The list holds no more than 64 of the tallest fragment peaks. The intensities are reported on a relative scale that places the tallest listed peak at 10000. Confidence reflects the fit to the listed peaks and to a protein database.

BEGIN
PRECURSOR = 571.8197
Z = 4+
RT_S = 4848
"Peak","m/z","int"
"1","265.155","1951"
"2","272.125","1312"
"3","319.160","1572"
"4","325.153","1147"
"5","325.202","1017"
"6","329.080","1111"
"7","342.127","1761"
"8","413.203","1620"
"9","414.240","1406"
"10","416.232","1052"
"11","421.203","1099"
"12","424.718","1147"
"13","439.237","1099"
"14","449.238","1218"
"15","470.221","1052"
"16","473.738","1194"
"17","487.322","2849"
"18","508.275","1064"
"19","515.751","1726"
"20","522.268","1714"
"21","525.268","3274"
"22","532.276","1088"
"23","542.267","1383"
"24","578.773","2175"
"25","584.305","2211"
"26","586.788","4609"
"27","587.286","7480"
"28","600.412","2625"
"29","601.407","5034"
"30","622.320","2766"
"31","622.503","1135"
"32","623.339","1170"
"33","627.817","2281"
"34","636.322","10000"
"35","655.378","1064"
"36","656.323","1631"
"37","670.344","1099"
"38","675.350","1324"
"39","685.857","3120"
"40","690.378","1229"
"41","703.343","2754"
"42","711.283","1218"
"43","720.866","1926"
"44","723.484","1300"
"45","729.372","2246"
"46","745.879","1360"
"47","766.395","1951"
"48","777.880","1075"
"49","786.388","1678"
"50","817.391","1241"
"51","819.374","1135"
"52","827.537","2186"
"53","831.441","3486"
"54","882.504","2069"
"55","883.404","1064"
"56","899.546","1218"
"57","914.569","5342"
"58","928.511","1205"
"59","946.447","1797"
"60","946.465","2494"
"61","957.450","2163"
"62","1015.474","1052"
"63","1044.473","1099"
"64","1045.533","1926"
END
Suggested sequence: KSVDC(cam)LKDPEVVSNILNILK
How sure: 0.99
Modified residues: carbamidomethylation on C5
Calculated monoisotopic mass: 2283.2508 Da
Share of listed intensity explained: 44%
Backbone bonds with an ion: 12 of 19
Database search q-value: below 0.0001
Residues whose order the peaks leave open: K1-S2, V3-L6, N17-K20
Interpreted peaks: {"487.322": "y4", "600.412": "y5", "827.537": "y7", "914.569": "y8", "690.378": "y18^3", "703.343": "b6", "831.441": "b7", "416.232": "b7^2", "946.465": "b8", "473.738": "b8^2", "522.268": "b9^2", "586.788": "b10^2", "636.322": "b11^2", "685.857": "b12^2", "729.372": "b13^2", "786.388": "b14^2", "413.203": "b4-NH3", "627.817": "b11-NH3^2", "720.866": "b13-NH3^2", "777.880": "b14-NH3^2", "675.350": "a6"}

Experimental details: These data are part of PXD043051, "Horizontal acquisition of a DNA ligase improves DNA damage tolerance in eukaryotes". Sample: Adineta vaga. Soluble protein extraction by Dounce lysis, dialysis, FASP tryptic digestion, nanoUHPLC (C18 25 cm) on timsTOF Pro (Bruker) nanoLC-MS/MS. Experimental condition: material: whole animal soluble protein extract. Digest: trypsin. Acquisition instrument: timsTOF Pro.